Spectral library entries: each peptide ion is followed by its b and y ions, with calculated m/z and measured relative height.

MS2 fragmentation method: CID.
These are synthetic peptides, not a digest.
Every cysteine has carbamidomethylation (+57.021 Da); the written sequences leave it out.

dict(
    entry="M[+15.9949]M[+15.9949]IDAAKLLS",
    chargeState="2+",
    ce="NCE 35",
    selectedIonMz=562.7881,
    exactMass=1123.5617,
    m_z=[906.442,793.358,717.414,665.263,531.350,523.189,510.267,453.725],
    I=[333,166,166,333,333,166,999,500],
    annotation=["b8","b7","y7","b6","y5","b4","b9++","b8++"]
)

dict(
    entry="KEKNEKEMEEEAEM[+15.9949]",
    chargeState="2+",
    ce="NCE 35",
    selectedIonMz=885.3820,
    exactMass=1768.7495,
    m_z=[1604.711,1512.619,1475.668,1404.631,1384.524,1275.589,1270.481,1146.546,1141.439,1017.503,1013.344,821.335,802.859,757.420,756.813,753.261,738.338,702.819,638.298,629.325,624.218,500.283,495.176,386.240,366.133,295.096],
    I=[30,20,90,100,40,110,20,120,70,100,30,120,999,170,60,40,200,60,20,70,40,30,30,20,50,30],
    annotation=["b13","y12","b12","b11","y11","b10","y10","b9","y9","b8","y8","y13++","b13++","b6","y12++","y6","b12++","b11++","b10++","b5","y5","b4","y4","b3","y3","y2"]
)

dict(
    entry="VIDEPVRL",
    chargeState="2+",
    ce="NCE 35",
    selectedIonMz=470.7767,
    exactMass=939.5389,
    m_z=[841.478,809.452,728.394,653.350,613.367,484.324,457.229,421.243,405.229,328.187,288.203,213.160],
    I=[20,10,999,20,100,250,150,20,100,80,30,280],
    annotation=["y7","b7","y6","b6","y5","y4","b4","y7++","b7++","b3","y2","b2"]
)

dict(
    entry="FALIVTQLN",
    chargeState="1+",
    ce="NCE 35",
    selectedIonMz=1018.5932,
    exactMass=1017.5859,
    m_z=[886.540,800.488,773.456,687.404,645.397,574.320,544.349,475.251,445.281,332.197],
    I=[999,50,509,50,80,60,90,70,40,20],
    annotation=["b8","y7","b7","y6","b6","y5","b5","y4","b4","b3"]
)

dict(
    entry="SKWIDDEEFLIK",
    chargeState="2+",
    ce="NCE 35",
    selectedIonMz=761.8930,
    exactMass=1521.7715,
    m_z=[1376.673,1307.652,1263.589,1150.505,1121.573,1008.488,1003.437,893.461,874.394,778.435,745.352,718.377,688.840,654.330,649.392,632.298,630.325,575.756,561.290,520.349,515.298,504.748,502.222,402.214,373.281,260.197,216.134],
    I=[180,999,170,70,719,759,90,529,60,180,120,220,150,60,110,80,290,30,20,130,180,10,30,190,50,30,30],
    annotation=["b11","y10","b10","b9","y9","y8","b8","y7","b7","y6","b6","y11++","b11++","y10++","y5","b10++","b5","b9++","y9++","y4","b4","y8++","b8++","b3","y3","y2","b2"]
)

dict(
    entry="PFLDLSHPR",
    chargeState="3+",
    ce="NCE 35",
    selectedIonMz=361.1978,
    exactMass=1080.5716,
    m_z=[724.374,673.356,609.347,586.324,496.263,492.767,473.239,419.233,409.231,405.711,305.177,272.172,248.635,245.128,205.119,175.119],
    I=[140,40,90,70,190,859,330,999,220,170,450,639,80,220,190,60],
    annotation=["y6","b6","y5","b5","y4","y8++","b4","y7++","y3","b7++","y5++","y2","y4++","b2","y3++","y1"]
)

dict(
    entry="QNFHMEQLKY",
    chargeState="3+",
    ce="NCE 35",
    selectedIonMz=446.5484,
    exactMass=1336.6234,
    m_z=[1028.462,811.402,787.319,680.361,605.290,578.782,551.319,548.268,527.236,514.735,474.734,423.260,406.205,394.163,390.177,329.642,310.176,276.163,243.109,182.081,155.592],
    I=[36,71,36,143,143,999,392,606,36,36,321,571,285,71,214,107,178,71,36,785,36],
    annotation=["b8","y6","b6","y5","y9++","b9++","y4","y8++","b4","b8++","y7++","y3","y6++","b6++","b3","b5++","y2","y4++","b2","y1","y2++"]
)

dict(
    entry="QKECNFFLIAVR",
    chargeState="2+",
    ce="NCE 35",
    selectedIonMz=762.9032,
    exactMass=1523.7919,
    m_z=[1350.688,1268.646,1251.619,1180.582,1139.603,1067.498,979.572,954.414,865.529,807.345,718.461,698.874,675.847,660.277,634.826,626.313,590.795,571.393,570.305,546.234,534.253,458.309,386.203,359.734,345.224,274.187,257.161],
    I=[123,999,92,138,599,46,369,46,461,31,953,369,61,61,77,154,61,553,31,31,46,553,108,31,891,108,46],
    annotation=["b11","y10","b10","b9","y9","b8","y8","b7","y7","b6","y6","y11++","b11++","b5","y10++","b10++","b9++","y5","y9++","b4","b8++","y4","b3","y6++","y3","y2","b2"]
)

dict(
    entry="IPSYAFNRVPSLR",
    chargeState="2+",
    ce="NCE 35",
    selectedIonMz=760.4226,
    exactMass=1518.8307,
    m_z=[1345.726,1309.701,1232.642,1145.610,1059.606,1048.557,988.569,949.489,841.500,793.388,727.457,703.881,679.345,673.367,655.354,616.825,611.838,573.309,571.356,532.277,530.307,524.782,494.788,475.248,472.288,461.239,421.254,375.235,298.176,288.203],
    I=[440,30,120,10,30,440,160,410,30,40,80,999,40,80,270,80,310,40,470,50,70,20,30,20,889,30,10,40,50,60],
    annotation=["b12","y11","b11","b10","y9","b9","y8","b8","y7","b7","y6","y12++","b6","b12++","y11++","b11++","y10++","b10++","y5","b5","y9++","b9++","y8++","b8++","y4","b4","y7++","y3","b3","y2"]
)

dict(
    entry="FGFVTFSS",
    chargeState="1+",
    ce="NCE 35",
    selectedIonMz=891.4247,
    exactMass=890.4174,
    m_z=[786.382,744.356,699.350,687.335,552.282,540.266,451.234,441.198,352.166],
    I=[791,39,999,104,285,65,117,65,91],
    annotation=["b7","y7","b6","y6","b5","y5","b4","y4","b3"]
)